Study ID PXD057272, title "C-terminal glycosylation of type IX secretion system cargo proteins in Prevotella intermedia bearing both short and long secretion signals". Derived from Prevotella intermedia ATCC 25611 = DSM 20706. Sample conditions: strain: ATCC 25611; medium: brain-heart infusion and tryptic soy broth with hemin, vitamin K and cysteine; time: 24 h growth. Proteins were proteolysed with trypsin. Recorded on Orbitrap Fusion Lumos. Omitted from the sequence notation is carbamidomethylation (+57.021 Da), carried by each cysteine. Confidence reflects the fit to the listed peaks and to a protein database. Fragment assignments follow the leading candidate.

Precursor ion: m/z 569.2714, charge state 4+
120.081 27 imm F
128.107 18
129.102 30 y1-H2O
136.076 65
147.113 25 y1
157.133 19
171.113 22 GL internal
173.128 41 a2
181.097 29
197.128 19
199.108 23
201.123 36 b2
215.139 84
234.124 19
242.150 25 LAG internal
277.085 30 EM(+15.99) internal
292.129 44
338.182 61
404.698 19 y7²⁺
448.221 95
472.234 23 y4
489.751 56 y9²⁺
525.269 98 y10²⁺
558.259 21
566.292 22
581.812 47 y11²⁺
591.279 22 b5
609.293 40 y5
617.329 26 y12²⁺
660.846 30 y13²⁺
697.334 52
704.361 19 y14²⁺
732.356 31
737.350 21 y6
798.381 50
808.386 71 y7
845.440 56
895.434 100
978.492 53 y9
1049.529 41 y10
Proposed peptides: {"VTNFEM(+15.99)ESSALAGLAQHMGHK": 0.99}
Modifications: oxidation on M6
Elemental formula: C96H152N28O32S2
Theoretical neutral mass: 2273.0569 Da
Error: -0.2 ppm
Cleavages seen: 13 of 20
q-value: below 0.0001
Observed mass: 2273.056 Da
Apparently also in the isolation window: EIPTMLDYR, 2+, precursor 569.28. Ions: y2 338.182, y4 566.292, y5 697.334, y6 798.381, y7 895.434